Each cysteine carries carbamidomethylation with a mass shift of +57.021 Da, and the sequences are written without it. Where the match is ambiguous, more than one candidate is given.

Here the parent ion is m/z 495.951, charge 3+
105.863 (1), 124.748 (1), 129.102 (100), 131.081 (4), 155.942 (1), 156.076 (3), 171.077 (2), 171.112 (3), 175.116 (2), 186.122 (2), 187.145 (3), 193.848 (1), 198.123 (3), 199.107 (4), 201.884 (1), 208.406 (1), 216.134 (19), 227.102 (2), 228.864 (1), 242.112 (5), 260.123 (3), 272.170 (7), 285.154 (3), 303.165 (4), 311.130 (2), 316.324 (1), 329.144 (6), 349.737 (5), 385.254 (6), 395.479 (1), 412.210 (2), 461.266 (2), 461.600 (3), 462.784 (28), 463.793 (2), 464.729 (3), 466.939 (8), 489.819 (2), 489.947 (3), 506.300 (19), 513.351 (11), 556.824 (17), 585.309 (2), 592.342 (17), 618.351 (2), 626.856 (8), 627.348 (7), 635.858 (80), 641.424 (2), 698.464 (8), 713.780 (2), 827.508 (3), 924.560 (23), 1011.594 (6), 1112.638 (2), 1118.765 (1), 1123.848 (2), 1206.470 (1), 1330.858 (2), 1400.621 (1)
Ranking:
#1 SKSATSPEGKKLPR (near certain, 99%)
Modified residues: none | Monoisotopic mass: 1484.8311 Da | Share of listed intensity explained: 65% | Bonds covered: 12 of 13 | Taxon: Homo sapiens | Residues whose order the peaks leave open: G9-K10
Fragment matches: [(635.858, "y12^2"), (462.784, "y8^2"), (924.560, "y8"), (506.300, "y9^2"), (216.134, "b2"), (556.824, "y10^2"), (592.342, "y11^2"), (513.351, "y4"), (466.939, "y13^3"), (626.856, "y12-18^2"), (698.464, "y6"), (272.170, "y2"), (627.348, "y12-17^2"), (385.254, "y3"), (1011.594, "y9"), (242.112, "internal-SAT-18"), (349.737, "y6^2"), (199.107, "b2-17"), (303.165, "b3"), (198.123, "b2-18"), (827.508, "y7"), (489.947, "precursor-18^3"), (285.154, "b3-18"), (260.123, "internal-SAT"), (227.102, "internal-PE"), (1112.638, "y10"), (186.122, "internal-GK"), (175.116, "y1")]

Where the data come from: The material is from Homo sapiens. MS/MS fragmentation: HCD.